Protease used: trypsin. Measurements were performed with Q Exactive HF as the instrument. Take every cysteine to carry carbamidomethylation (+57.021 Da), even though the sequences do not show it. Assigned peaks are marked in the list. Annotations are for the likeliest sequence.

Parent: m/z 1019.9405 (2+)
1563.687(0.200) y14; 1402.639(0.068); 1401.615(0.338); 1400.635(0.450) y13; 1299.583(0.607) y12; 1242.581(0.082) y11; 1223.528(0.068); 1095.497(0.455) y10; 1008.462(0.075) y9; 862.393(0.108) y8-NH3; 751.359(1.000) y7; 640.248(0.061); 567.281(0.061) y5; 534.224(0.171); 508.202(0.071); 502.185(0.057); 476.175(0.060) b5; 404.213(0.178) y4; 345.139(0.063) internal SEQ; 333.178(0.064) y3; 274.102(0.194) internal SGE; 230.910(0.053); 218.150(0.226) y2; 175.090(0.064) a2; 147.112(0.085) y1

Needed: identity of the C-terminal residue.
Lysine (K).

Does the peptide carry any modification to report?
No modification to report.

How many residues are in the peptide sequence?
Residues: 19.

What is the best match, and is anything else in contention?
AMSGEYTGFSEQPSYADAK
Probability: 0.99

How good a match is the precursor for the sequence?
Error in ppm: +1.9 (calculated m/z 1019.9386).

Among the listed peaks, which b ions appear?
b5.